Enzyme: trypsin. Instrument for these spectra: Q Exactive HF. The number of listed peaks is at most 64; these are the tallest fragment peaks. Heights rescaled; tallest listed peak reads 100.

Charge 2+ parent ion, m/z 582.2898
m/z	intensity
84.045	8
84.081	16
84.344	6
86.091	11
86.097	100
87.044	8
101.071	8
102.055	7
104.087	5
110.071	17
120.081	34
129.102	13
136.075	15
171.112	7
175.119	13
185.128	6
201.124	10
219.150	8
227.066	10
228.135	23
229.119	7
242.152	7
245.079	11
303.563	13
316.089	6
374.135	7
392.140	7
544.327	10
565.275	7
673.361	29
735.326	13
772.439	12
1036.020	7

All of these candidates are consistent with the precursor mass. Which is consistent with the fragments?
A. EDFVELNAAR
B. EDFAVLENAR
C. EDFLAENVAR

Answer: A
b and y ion matches: 6 for A, 4 for B and 4 for C.

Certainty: confident, 99%
Annotation: 84.045 [E-H2O immonium]; 86.097 [L/I immonium]; 102.055 [a1]; 120.081 [F immonium]; 175.119 [y1]; 201.124 [int. VE-CO]; 227.066 [b2-H2O]; 228.135 [int. LN]; 229.119 [int. VE]; 245.079 [b2]; 374.135 [b3-H2O]; 392.140 [b3]; 544.327 [y5]; 673.361 [y6]; 772.439 [y7]